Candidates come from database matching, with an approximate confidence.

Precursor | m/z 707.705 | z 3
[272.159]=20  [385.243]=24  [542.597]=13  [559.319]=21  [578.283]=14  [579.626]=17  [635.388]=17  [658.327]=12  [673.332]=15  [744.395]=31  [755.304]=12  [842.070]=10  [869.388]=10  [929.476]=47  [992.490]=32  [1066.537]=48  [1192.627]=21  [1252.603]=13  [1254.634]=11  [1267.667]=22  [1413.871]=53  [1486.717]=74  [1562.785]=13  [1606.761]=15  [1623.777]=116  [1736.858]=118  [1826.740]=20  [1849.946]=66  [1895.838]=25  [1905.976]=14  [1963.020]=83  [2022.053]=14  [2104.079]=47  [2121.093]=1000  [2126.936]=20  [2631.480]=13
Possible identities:
1) SAIILHYAWHGQGQSPSIR (very strong, 99%)
Monoisotopic mass: 2120.0916 Da | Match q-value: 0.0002 | Neutral mass: 2120.093 Da | Order taken from the database: S1-A2, Y7-A8, G11-Q12, G13-Q14, S15-R19
Peak labels:
mz,ion
272.159,b3
385.243,b4
559.319,y5
635.388,b6
744.395,y7
929.476,y9
1066.537,y10
1192.627,b10
1252.603,y11
1486.717,y13
1562.785,b14
1606.761,y14-NH3
1623.777,y14
1736.858,y15
1849.946,y16
1963.020,y17
2121.093,precursor

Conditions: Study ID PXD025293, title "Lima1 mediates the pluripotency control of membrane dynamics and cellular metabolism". Sampled organism(s): Mus musculus. Sample details: treatment: proximity-dependent biotinylation of Lima1 interactors; extract: anti-biotin antibody enrichment of biotinylated peptides. Proteins were digested with trypsin. MS used: timsTOF Pro. Fragment m/z values are singly charged equivalents where a charge could be assigned, and as recorded otherwise.